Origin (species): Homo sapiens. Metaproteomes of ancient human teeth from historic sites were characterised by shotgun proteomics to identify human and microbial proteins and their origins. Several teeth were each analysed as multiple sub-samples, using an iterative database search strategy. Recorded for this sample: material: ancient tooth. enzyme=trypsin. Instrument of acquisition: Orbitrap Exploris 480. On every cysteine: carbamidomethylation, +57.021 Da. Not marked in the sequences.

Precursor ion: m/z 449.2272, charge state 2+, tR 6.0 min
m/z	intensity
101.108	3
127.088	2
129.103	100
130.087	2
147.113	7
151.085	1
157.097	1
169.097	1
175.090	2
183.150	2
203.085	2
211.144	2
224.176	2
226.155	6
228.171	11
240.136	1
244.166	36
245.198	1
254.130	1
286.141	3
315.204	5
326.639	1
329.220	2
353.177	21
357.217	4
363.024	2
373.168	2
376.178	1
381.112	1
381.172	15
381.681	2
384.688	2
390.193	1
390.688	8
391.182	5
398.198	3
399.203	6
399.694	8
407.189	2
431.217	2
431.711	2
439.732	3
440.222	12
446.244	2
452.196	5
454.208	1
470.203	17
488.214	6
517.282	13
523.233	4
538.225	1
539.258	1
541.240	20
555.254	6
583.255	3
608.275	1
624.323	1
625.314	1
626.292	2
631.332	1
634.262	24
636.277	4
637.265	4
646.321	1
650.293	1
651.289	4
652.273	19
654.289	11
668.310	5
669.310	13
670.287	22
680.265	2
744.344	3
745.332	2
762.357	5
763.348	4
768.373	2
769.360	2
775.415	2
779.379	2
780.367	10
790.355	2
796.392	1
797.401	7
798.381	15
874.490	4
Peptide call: VKEAMAPK, carrying an aluminium ion in place of three protons (+23.958 Da) at an undetermined site
Estimated confidence: 90%
Protein match: Beta-casein (CSN2, P02666); Species: Bos taurus; Observed mass: 896.440 Da
Fragment ions: y1-H2O at 129.103, y2 at 244.166, y6 at 670.287, a3 at 353.177, y6-H2O at 652.273, y7 at 798.381, b3 at 381.172, y5 at 517.282, p-H2O(2+) at 440.222, b2 at 228.171, b6 at 654.289, y7-H2O at 780.367, y7(2+) at 399.694, y7-H2O(2+) at 390.688, y1 at 147.113, y2-H2O at 226.155, a5 at 555.254, y7-NH3(2+) at 391.182, y3 at 315.204, b6-H2O at 636.277, b6-NH3 at 637.265, b5 at 583.255, imm K at 101.108, a6 at 626.292, b2-NH3 at 211.144, int(AM) at 203.085, y1-NH3 at 130.087, int(AM-CO) at 175.090, y4 at 446.244, y6-H2O(2+) at 326.639, b7(2+) at 376.178, int(AP) at 169.097